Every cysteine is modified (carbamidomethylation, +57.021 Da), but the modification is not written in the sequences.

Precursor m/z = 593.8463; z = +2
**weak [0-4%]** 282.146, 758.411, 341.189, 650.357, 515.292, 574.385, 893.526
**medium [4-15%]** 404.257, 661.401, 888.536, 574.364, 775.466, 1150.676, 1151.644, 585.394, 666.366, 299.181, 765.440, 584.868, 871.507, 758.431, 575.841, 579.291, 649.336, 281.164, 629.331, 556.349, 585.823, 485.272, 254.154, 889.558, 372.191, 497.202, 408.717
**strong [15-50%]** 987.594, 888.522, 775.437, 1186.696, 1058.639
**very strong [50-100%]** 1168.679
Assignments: 281.16 b3-H2O; 282.15 b3-NH3; 299.18 b3; 372.19 NSAV internal; 404.26 y3; 556.35 y5-H2O; 574.36 y5; 661.40 y6; 666.37 b7-H2O; 758.41 y7-NH3; 765.44 b8-H2O; 775.44 y7; 871.51 y8-NH3; 888.52 y8; 893.53 b9-H2O; 987.59 y9; 1058.64 y10; 1186.70 parent
Assignment: QAVLNSAVKEK
Posterior probability: 99%
Calculated monoisotopic mass: 1185.6717 Da
Mass error: +5.3 ppm
Share of listed intensity explained: 49%
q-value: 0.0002
Observed mass: 1185.678 Da
Stretches of unproven order: A7-V8, K9-K11

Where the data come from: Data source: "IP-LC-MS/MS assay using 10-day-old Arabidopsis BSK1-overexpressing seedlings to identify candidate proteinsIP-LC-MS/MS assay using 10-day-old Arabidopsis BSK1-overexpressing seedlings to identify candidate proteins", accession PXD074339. The sample was obtained from Arabidopsis thaliana. Conditions of this sample: material: seedlings; time: 10 days; extract: anti-GFP immunoprecipitation. Proteins were cut into peptides with trypsin. Instrument and fragmentation method: timsTOF Pro, CID.